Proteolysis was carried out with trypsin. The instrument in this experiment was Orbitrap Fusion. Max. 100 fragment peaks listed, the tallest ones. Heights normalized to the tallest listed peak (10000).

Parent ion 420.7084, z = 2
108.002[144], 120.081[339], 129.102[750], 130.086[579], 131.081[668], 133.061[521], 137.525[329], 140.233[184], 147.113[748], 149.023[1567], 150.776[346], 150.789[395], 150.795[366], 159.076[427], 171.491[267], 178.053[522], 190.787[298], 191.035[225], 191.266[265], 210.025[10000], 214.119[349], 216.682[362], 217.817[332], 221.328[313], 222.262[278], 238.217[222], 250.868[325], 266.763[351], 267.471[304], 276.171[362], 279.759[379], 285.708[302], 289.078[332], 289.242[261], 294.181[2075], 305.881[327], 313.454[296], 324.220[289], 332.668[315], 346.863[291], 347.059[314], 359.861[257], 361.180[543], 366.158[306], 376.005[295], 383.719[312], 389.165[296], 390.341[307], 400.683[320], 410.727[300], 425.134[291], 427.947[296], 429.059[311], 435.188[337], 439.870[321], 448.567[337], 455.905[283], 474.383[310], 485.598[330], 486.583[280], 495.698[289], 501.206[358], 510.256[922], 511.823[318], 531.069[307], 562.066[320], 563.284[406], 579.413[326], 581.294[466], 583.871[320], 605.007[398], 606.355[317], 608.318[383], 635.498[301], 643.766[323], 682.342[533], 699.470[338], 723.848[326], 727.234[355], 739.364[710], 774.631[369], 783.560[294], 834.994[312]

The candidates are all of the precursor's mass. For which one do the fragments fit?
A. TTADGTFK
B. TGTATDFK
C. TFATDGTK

Final answer: B, TGTATDFK. Count the b and y ions that match: 4 for A, 7 for B and 2 for C.

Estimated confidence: secure
Peak identities:
y_1: 147.113
y_2: 294.181
y_4: 510.256
y_5: 581.294
y_6: 682.342
y_7: 739.364
b_2: 159.076
y_1-H2O: 129.102
y_1-NH3: 130.086
y_2-H2O: 276.171
y_5-H2O: 563.284
y_6-H2O²⁺: 332.668
y_7-H2O²⁺: 361.180
a_2: 131.081
TATD internal: 389.165
ATDF internal: 435.188
immonium F: 120.081